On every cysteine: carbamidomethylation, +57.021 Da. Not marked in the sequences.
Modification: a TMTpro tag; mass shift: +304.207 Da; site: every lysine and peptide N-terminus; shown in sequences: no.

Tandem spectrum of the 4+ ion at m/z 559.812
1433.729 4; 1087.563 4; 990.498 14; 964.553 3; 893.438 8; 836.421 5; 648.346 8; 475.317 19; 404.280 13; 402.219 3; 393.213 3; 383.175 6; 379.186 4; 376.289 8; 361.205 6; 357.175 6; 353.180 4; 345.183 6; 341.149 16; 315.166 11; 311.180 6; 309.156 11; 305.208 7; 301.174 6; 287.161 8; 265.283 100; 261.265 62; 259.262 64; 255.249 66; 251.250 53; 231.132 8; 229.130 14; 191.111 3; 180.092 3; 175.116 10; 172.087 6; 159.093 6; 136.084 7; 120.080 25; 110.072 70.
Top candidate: VAHSDKPGSTSAAPFR (confidence 0.90)
Chemical formula: C86[13C]14H160N24[15N]4O29; Explained intensity: 27%; Backbone bonds with an ion: 7 of 15; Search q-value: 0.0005; Precursor neutral mass: 2235.219 Da; Order not fixed by the main ion series: H3-K6, S9-T10, S11-F15
Peak identities: y1 (175.116); y6 (648.346); y8 (836.421); y9 (893.438); y10 (990.498); b1 (404.280); b2 (475.317); y3-NH3 (402.219); a1 (376.289); imm H (110.072); imm F (120.080)

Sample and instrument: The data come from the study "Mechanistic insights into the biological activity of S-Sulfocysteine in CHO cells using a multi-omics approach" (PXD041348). The biological source of the sample is Cricetulus griseus. Experimental condition: run type: fraction series; strain: CHO-K1 GS; material: cells; extract: tryptic peptides, high pH reversed-phase fraction; fraction: fraction 3. Cleavage enzyme: trypsin. The experiment used timsTOF Pro as its mass spectrometer.